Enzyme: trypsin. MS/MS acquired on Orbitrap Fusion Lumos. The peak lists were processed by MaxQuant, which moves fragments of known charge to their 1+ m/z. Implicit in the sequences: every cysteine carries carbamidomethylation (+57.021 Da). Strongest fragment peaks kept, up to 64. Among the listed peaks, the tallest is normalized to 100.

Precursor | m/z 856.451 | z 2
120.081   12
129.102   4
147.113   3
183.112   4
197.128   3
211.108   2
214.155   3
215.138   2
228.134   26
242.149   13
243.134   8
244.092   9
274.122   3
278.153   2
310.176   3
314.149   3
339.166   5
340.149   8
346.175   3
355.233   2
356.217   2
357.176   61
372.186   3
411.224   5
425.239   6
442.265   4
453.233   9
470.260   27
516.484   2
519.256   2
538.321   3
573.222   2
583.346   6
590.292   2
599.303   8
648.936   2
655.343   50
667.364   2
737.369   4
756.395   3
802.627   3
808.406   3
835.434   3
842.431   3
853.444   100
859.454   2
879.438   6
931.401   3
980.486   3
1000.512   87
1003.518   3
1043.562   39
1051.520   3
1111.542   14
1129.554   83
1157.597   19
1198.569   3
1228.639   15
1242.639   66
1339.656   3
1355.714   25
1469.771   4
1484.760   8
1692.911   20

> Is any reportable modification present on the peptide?
No.

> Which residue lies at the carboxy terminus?
Lysine, K.

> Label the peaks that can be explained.
- y1, 147.113
- y2, 310.176
- y3, 411.224
- y5, 655.343
- y6, 756.395
- y7, 853.444
- y8, 1000.512
- y9, 1129.554
- y10, 1242.639
- y11, 1355.714
- y12, 1484.760
- b2, 228.134
- b3, 357.176
- b4, 470.260
- b5, 583.346
- b7, 859.454
- y1-H2O, 129.102
- y7-H2O, 835.434
- y9-H2O, 1111.542
- b2-NH3, 211.108
- b3-H2O, 339.166
- b3-NH3, 340.149
- b4-NH3, 453.233
- b7-NH3, 842.431
- a4, 442.265
- int EL-CO, 215.138
- int EL, 243.134
- int NE, 244.092
- int FPT, 346.175
- int ELL, 356.217
- imm. F, 120.081

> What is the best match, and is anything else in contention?
1. LNELLEFPTPFTYK: high

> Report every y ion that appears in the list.
y1, y2, y3, y5, y6, y7, y8, y9, y10, y11 and y12.

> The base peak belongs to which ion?
The peak at m/z 853.444 comes from y7, that is, the last 7 residues (PTPFTYK), charge 1+.